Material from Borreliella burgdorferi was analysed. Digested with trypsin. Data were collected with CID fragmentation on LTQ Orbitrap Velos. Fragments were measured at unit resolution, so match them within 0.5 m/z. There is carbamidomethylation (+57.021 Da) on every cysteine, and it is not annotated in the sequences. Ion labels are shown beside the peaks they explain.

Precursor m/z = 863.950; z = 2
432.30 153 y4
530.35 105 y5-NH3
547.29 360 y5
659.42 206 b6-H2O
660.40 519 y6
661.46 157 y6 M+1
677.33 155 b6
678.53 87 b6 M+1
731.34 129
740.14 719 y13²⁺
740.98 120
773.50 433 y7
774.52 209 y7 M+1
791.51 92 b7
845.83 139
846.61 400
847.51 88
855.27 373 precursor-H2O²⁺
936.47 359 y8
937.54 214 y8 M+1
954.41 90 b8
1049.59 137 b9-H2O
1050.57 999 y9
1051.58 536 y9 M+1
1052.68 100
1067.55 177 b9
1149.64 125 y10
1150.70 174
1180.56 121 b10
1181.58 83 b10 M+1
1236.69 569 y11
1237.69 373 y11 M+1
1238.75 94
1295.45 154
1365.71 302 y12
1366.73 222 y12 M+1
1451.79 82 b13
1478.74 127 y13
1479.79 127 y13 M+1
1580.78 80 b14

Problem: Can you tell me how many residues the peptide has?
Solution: Peptide length = 15 residues.

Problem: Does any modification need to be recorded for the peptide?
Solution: Nope.

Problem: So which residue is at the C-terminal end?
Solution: K (lysine).

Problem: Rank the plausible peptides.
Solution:
1. TFLESVNYIIDGVEK	near certain

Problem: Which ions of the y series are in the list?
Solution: y4, y5, y6, y7, y8, y9, y10, y11, y12 and y13.

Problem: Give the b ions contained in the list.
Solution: b6, b7, b8, b9, b10, b13 and b14.

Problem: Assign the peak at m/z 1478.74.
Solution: At m/z 1478.74: y13, corresponding to the last 13 residues (LESVNYIIDGVEK), charge 1+.

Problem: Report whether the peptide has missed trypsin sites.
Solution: It has none.